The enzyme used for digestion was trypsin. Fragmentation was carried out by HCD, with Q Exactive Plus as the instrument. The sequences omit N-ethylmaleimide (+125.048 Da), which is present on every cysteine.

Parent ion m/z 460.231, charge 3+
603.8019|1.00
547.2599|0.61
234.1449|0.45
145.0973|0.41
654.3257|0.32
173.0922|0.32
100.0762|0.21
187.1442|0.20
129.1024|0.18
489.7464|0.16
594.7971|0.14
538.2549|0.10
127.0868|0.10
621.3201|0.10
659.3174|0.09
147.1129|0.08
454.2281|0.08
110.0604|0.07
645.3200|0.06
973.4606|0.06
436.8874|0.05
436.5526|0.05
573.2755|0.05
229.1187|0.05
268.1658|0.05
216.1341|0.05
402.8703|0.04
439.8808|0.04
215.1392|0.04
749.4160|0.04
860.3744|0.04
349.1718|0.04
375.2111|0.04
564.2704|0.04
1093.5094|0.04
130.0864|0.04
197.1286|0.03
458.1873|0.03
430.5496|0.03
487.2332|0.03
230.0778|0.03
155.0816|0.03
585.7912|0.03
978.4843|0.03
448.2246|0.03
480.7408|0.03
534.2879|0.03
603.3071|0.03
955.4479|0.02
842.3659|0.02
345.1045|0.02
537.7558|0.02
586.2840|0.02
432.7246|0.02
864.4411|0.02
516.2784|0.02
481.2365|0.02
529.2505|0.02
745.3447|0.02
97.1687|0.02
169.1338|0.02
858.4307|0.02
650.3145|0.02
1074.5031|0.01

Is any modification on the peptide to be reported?
None.

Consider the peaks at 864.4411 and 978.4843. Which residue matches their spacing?
A difference of 114.0432 is observed; it matches asparagine (N), residue mass 114.0429.

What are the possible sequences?
#1 ATIDNDKSGKDSK: 0.99

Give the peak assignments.
| m/z | ion |
|---|---|
| 129.10 | y1-H2O |
| 130.09 | y1-NH3 |
| 145.10 | a2 |
| 147.11 | y1 |
| 155.08 | b2-H2O |
| 173.09 | b2 |
| 187.14 | int(TI-CO) |
| 197.13 | int(TI-H2O) |
| 215.14 | int(TI) |
| 216.13 | y2-H2O |
| 229.12 | int(ID) |
| 230.08 | int(DN) |
| 234.14 | y2 |
| 268.17 | b3-H2O |
| 345.10 | int(DND) |
| 349.17 | y3 |
| 375.21 | y7(2+) |
| 402.87 | y11(3+) |
| 432.72 | y8(2+) |
| 436.55 | y12(3+) |
| 436.89 | y12(3+) isotope |
| 454.23 | prec-H2O(3+) |
| 458.19 | int(IDND) |
| 480.74 | y9-H2O(2+) |
| 481.24 | y9-NH3(2+) |
| 489.75 | y9(2+) |
| 516.28 | y5-H2O |
| 534.29 | y5 |
| 538.25 | y10-H2O(2+) |
| 547.26 | y10(2+) |
| 564.27 | b11-H2O(2+) |
| 573.28 | b11(2+) |
| 594.80 | y11-H2O(2+) |
| 603.31 | y6-H2O |
| 603.80 | y11(2+) |
| 621.32 | y6 |
| 645.32 | y12-H2O(2+) |
| 654.33 | y12(2+) |
| 749.42 | y7 |
| 864.44 | y8 |
| 978.48 | y9 |
| 1093.51 | y10 |